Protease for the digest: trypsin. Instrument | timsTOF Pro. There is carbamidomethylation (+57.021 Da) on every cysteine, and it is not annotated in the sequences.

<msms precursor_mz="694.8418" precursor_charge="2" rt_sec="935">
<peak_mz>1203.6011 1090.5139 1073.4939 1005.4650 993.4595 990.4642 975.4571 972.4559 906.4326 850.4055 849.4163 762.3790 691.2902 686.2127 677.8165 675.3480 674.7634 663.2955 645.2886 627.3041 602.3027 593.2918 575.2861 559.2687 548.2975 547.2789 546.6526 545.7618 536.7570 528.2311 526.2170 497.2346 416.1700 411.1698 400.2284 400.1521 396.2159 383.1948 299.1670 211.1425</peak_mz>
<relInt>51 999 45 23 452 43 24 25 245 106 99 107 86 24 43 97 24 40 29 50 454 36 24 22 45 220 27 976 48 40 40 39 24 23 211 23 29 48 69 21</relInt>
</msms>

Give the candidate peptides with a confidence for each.
GQLPSGSSQFPQR (confidence 99%)

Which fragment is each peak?
211.1425: int. LP, 299.1670: b3, 383.1948: y3-17, 396.2159: b4, 400.2284: y3, 416.1700: int. PSGSS, 497.2346: y9^2+, 536.7570: y10-18^2+, 545.7618: y10^2+, 593.2918: y11-18^2+, 602.3027: y11^2+, 627.3041: b7, 675.3480: y5, 762.3790: y6, 849.4163: y7, 906.4326: y8, 975.4571: y9-18, 993.4595: y9, 1073.4939: y10-17, 1090.5139: y10, 1203.6011: y11

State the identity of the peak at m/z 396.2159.
Identity of m/z 396.2159: b4 - the first 4 residues (GQLP), charge 1+.

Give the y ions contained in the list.
y3, y5, y6, y7, y8, y9, y10 and y11.